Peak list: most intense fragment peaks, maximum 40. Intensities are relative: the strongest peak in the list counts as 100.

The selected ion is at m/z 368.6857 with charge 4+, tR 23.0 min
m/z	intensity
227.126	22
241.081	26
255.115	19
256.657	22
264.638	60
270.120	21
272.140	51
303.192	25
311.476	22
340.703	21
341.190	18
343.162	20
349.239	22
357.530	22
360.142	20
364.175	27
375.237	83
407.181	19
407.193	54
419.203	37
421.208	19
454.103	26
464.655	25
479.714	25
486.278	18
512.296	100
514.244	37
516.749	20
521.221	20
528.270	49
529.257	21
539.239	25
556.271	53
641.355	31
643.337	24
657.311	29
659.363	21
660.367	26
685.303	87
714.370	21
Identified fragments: 512.296 -> y4, 685.303 -> b5, 375.237 -> y3, 556.271 -> b4, 272.140 -> b2, 528.270 -> a4, 419.203 -> b3, 641.355 -> y5-H2O, 657.311 -> a5, 539.239 -> b4-NH3, 659.363 -> y5, 270.120 -> b4-NH3^2, 343.162 -> b5^2, 407.181 -> b6^2
Proposed sequence: DRFHEQFHSLR [high]
Modified residues: none; Error: +1.4 ppm; Share of listed intensity explained: 49%; Bonds covered: 7 of 10; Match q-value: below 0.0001; Protein's organism: Homo sapiens; Precursor neutral mass: 1470.714 Da; Order not fixed by the main ion series: D1-R2, S9-R11

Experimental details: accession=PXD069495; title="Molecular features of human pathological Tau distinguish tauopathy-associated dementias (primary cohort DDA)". The sample was taken from Homo sapiens. The sample: material: cerebral cortex; clinical group: chronic traumatic encephalopathy; extract: sarkosyl-insoluble fraction. Enzymatic digestion was performed using trypsin. The measurements were made on timsTOF Pro.